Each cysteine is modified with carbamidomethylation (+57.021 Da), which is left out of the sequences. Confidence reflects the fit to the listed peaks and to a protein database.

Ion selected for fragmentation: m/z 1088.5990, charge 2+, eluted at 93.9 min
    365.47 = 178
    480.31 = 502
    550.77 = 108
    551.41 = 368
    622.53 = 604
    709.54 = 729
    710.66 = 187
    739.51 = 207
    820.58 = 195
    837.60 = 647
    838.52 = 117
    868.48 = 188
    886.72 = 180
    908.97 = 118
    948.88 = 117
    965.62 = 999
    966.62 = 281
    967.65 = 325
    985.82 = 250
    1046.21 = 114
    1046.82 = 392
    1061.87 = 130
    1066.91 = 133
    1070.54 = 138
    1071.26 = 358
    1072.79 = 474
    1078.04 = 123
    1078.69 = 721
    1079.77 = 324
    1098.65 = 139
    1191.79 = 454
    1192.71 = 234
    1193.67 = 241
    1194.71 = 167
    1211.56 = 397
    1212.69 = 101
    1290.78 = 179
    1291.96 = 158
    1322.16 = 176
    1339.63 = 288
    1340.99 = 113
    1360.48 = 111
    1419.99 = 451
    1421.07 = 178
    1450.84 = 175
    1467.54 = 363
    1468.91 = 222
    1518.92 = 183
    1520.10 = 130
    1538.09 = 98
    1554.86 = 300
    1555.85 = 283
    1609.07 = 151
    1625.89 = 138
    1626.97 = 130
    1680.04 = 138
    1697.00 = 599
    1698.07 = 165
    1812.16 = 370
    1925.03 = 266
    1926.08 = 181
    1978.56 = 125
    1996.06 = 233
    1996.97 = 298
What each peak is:
- 965.62: y9
- 709.54: y7
- 1078.69: y10
- 837.60: y8
- 622.53: y6
- 1697.00: b16
- 480.31: y4
- 1191.79: y11
- 1419.99: y13
- 1211.56: b11
- 1812.16: b17
- 551.41: y5
- 967.65: b9-H2O
- 1554.86: b14
- 1996.97: b19 13C
- 1339.63: b12
- 1555.85: b14 13C
- 966.62: y9 13C
- 1925.03: b18
- 985.82: b9
- 1193.67: b11-H2O
- 1192.71: y11 13C
- 1996.06: b19
- 739.51: b7-H2O
- 820.58: y8-NH3
- 868.48: b8-H2O
- 1518.92: y14
- 1926.08: b18 13C
- 886.72: b8
- 1290.78: y12
- 1421.07: y13 13C
- 365.47: y3
- 1450.84: b13-NH3
- 1698.07: b16 13C
- 1291.96: y12 13C
- 1609.07: b15-NH3
- 1098.65: b10
- 1625.89: b15
- 1680.04: b16-NH3
- 1520.10: y14 13C
- 1626.97: b15 13C
- 838.52: y8 13C
- 1212.69: b11 13C
Peptide call: VETLSQVEVILQQSAADIAR[+6.0201]
Estimated confidence: 0.99
Modified residues: a heavy SILAC label on R20
Elemental formula: C87[13C]6H160N26O33
Monoisotopic mass: 2175.1842 Da
Error: -0.4 ppm
Cleavages seen: 14 of 19
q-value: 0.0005
Protein match: Laminin subunit beta-1 (Lamb1, P02469)
Protein positions: 1551-1570
Species: Mus musculus
Precursor neutral mass: 2175.183 Da
Residues the ladder does not order: V1-Q6

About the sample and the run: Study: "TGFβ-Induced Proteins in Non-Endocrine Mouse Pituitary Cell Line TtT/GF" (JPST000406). Derived from Mus musculus. Recorded for this sample: strain: TtT/GF; material: cultured cells; silac mix: vehicle (light) and TGFβ (heavy); fraction: fraction 2. Proteins were cut into peptides with trypsin. Instrument: LTQ Orbitrap. Low-resolution MS/MS; allow 0.5 m/z on fragment masses.